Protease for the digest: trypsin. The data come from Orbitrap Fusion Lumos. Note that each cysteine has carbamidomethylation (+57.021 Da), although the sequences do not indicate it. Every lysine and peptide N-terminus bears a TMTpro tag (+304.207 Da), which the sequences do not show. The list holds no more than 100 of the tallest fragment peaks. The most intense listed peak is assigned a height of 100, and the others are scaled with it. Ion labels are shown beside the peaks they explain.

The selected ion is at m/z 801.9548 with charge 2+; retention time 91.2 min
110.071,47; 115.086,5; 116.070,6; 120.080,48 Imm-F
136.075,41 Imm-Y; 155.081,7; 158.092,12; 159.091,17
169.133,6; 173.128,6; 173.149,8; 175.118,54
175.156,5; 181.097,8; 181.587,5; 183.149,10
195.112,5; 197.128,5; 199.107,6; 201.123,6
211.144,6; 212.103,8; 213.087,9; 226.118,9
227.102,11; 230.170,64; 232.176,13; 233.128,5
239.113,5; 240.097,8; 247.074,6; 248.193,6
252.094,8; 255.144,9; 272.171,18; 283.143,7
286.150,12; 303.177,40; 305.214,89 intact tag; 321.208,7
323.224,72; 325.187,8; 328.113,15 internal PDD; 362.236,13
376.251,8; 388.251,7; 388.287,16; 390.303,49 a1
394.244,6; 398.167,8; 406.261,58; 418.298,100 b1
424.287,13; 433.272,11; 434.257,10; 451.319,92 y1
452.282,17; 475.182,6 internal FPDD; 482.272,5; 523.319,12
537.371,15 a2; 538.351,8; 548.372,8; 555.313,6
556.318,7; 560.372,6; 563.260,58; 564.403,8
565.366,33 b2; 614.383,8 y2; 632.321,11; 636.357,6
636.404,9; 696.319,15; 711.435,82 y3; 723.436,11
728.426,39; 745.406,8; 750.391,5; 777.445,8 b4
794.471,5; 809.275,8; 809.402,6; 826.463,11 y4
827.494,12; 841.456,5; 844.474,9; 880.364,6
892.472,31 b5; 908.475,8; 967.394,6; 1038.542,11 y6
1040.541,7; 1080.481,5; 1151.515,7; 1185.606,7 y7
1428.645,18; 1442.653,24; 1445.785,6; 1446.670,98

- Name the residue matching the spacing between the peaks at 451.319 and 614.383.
  For a gap of 163.064, the match is tyrosine (Y), with residue mass 163.063.

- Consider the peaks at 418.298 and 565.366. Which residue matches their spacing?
  Gap: 147.068 | Match: phenylalanine (F) | Residue mass: 147.068

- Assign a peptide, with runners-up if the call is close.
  {"LFPDDPYK": 0.99}
Looks chimeric with: FALSAMDMEQR/2 at m/z 801.90, with y1 175.12, y2 303.18, b2 523.32, y4 563.26, b3 636.40, b4 723.44, b5 794.47, y7 880.36, y8 967.39, b7 1040.54, y9 1080.48, y10 1151.52